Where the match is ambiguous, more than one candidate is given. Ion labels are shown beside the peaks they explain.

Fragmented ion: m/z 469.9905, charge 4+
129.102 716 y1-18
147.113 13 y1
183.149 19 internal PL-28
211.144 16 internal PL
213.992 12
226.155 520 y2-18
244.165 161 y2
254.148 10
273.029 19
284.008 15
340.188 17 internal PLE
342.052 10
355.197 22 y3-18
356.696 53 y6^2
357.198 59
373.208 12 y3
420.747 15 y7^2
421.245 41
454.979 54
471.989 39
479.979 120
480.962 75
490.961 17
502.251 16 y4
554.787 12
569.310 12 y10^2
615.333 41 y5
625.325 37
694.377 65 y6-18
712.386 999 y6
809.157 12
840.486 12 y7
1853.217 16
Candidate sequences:
1. N(deam)HRTTEAEPKPLEEPK (99%)
Mods: deamidation on N1 | Elemental formula: C80H129N23O29 | Theoretical neutral mass: 1875.9327 Da | Precursor error: +0.1 ppm | Explained intensity: 83% | Backbone bonds with an ion: 8 of 15 | Taxon: Homo sapiens | Residues whose order the peaks leave open: N1-E6, A7-P9

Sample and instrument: Source species: Homo sapiens. Proteolysis was carried out with trypsin. The fragmentation method was HCD.